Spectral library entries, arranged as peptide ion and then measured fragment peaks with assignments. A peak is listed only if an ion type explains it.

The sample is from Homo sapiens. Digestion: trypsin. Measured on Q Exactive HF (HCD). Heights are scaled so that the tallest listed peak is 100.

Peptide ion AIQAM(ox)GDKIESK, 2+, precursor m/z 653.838
147.113=28 y1
157.134=100 a2
172.109=8 int(QA-CO)
185.129=34 b2
200.103=17 int(QA)
216.134=16 y2-H2O
217.117=4 y2-NH3
234.145=61 y2
242.150=9 int(IQ)
313.187=36 b3
320.093=5 int(M(ox)GD)
345.176=19 y3-H2O
363.187=14 y3
384.224=14 b4
462.231=4 y8 2+
476.269=12 y4
552.768=23 y10-H2O 2+
553.270=24 y10-NH3 2+
604.369=23 y5
719.391=6 y6
758.413=6 y7-H2O
776.415=33 y7
859.450=22 y8-CH4SO
880.491=5 b9-CH4SO
923.456=15 y8
930.490=43 y9-CH4SO
977.448=3 y9-NH3
994.489=30 y9
1058.547=10 y10-CH4SO
1104.527=4 y10-H2O
1105.517=14 y10-NH3
1122.549=10 y10
Estimated confidence: confident, 99%

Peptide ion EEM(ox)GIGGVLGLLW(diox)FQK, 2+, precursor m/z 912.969
147.113=27 y1
159.091=10 Imm-W
228.135=12 int(GIG)
231.098=11 a2
241.082=12 b2-H2O
257.161=13 y2-H2O
258.145=20 y2-NH3
259.093=15 b2
275.171=17 y2
284.198=14 int(LGL)
318.148=23 int(M(ox)GI)
388.116=100 b3-H2O
406.129=11 b3
422.240=24 y3
445.137=72 b4-H2O
463.146=14 b4
558.228=11 b5-H2O
623.286=32 y4-NH3
640.308=40 y4
753.396=44 y5
866.470=10 y6
923.497=62 y7
1036.584=37 y8
1135.642=9 y9
1192.674=13 y10
1249.693=67 y11
Estimated confidence: fairly confident, 90%